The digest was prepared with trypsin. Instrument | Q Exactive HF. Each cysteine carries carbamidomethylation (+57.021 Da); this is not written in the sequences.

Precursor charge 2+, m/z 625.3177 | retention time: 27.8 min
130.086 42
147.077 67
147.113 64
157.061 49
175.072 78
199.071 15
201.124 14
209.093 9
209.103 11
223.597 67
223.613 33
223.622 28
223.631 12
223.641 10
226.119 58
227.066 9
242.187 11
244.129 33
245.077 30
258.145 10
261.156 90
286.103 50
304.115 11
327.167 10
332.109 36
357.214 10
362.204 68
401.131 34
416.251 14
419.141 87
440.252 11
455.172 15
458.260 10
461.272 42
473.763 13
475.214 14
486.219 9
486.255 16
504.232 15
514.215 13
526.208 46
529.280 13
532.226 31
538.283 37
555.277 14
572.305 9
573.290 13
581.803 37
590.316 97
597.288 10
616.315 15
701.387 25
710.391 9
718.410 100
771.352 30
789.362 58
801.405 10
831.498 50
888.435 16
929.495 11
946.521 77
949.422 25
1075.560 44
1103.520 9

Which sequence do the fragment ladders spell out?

Charge 2+ and m/z 625.3177 put the neutral mass of the precursor at 1248.621 Da.

y ions, from the C-terminus, starting at water plus a proton (19.018):
y1 147.113: +128.095 = K
y2 261.156: +114.043 = N
y3 362.204: +101.048 = T
y4 461.272: +99.068 = V
y5 590.316: +129.044 = E
y6 718.410: +128.094 = K
y7 831.498: +113.088 = L/I
y8 946.521: +115.023 = D
y9 1075.560: +129.039 = E
Subtract the last y ion from the whole peptide (MH+): 174.07 = perhaps S + S

b series, reading in from the N-terminus, initial value a proton (1.007):
b2 175.072: +174.065 = perhaps S + S
b3 304.115: +129.043 = E
b4 419.141: +115.026 = D
b5 532.226: +113.085 = L/I
b7 789.362: +257.136 = a gap that could be A + W, or E + K, or R + T
b8 888.435: +99.073 = V
b10 1103.520: +215.085 = a gap that could be N + T, or Q + S
Last b ion to MH+ minus water: 128.10 = K

Putting the steps together: [174.065 Da]EDLKEVTNK. This is not a full sequence. Read L as L or I.

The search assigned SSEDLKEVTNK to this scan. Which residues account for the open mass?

174.065: SS, 174.064 by calculation
Whole peptide: calculated 1248.620 Da, measured 1248.621.

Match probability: 99%
Annotation:
ion	m/z
y1-NH3	130.086
a2	147.077
y1	147.113
b2-H2O	157.061
b2	175.072
internal-VT	201.124
internal-ED-H2O	227.066
internal-LK	242.187
y2-NH3	244.129
internal-ED	245.077
internal-KE	258.145
y2	261.156
b3-H2O	286.103
b3	304.115
internal-SED	332.109
internal-DLK	357.214
y3	362.204
b4-H2O	401.131
y7++	416.251
b4	419.141
internal-KEVT	458.260
y4	461.272
y8++	473.763
internal-EDLK	486.255
a5	504.232
b5-H2O	514.215
y9-H2O++	529.280
b5	532.226
y9++	538.283
y5-H2O	572.305
y5-NH3	573.290
y10++	581.803
y5	590.316
precursor-H2O++	616.315
y6-NH3	701.387
y6	718.410
b7-H2O	771.352
b7	789.362
y7	831.498
b8	888.435
y8-NH3	929.495
y8	946.521
y9	1075.560
b10	1103.520